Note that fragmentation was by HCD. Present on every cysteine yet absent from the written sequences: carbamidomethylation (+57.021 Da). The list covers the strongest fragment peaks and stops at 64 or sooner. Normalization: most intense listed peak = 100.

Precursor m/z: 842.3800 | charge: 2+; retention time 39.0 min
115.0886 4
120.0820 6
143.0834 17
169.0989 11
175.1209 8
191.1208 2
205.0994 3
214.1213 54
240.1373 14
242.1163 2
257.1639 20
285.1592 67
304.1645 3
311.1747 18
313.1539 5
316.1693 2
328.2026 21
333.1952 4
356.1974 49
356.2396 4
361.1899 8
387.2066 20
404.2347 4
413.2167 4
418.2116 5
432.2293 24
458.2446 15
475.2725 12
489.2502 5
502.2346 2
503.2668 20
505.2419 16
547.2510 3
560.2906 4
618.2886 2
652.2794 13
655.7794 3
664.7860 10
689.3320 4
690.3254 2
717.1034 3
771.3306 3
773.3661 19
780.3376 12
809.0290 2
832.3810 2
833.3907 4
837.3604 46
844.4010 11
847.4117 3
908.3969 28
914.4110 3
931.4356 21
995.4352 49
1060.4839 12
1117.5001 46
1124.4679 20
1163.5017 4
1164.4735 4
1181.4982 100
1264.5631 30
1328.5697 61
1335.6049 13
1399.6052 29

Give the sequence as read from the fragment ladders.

For the precursor at m/z 842.3800 in charge state 2+, the neutral mass is 1682.745 Da.

y ladder, read from the C-terminal end, beginning with water plus a proton (19.018):
y1 175.1209: +156.1031 = R
y2 304.1645: +129.0436 = E
y3 418.2116: +114.0471 = N
y4 505.2419: +87.0303 = S
y5 652.2794: +147.0375 = M(+15.99)
y6 780.3376: +128.0582 = Q
y7 837.3604: +57.0228 = G
y8 908.3969: +71.0365 = A
y9 995.4352: +87.0383 = S
y10 1124.4679: +129.0327 = E
y11 1181.4982: +57.0303 = G
y12 1328.5697: +147.0715 = F
y13 1399.6052: +71.0355 = A
From the last y ion to the whole peptide (MH+): 284.15 = a gap, perhaps Q + R

The b series is read from the N-terminus and starts from a proton (1.007):
b2 143.0834: +142.0761 = tentatively A + A
b3 214.1213: +71.0379 = A
b4 285.1592: +71.0379 = A
b5 356.1974: +71.0382 = A
b6 503.2668: +147.0694 = F
b7 560.2906: +57.0238 = G
b8 689.3320: +129.0414 = E
b10 847.4117: +158.0797 = a gap, perhaps A + S, or G + T

That gives {142.0761}AAAFGESAGQM(ox)SNER; these steps do not settle the rest.

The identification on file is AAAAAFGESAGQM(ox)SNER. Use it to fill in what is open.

AA accounts for the 142.0761 gap (calc. 142.074).
The peptide's calculated mass is 1682.732 Da.

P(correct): 0.99
Fragment annotation: 175.1209 y1 | 304.1645 y2 | 418.2116 y3 | 505.2419 y4 | 652.2794 y5 | 780.3376 y6 | 837.3604 y7 | 908.3969 y8 | 995.4352 y9 | 1124.4679 y10 | 1181.4982 y11 | 1328.5697 y12 | 664.7860 y12(2+) | 1399.6052 y13 | 143.0834 b2 | 214.1213 b3 | 285.1592 b4 | 356.1974 b5 | 503.2668 b6 | 560.2906 b7 | 689.3320 b8 | 847.4117 b10 | 773.3661 y7-CH4SO | 844.4010 y8-CH4SO | 931.4356 y9-CH4SO | 1060.4839 y10-CH4SO | 1117.5001 y11-CH4SO | 1164.4735 y11-NH3 | 1264.5631 y12-CH4SO | 655.7794 y12-H2O(2+) | 1335.6049 y13-CH4SO | 115.0886 a2 | 257.1639 a4 | 328.2026 a5 | 475.2725 a6 | 205.0994 int(FG) | 361.1899 int(AAAF) | 120.0820 Imm-F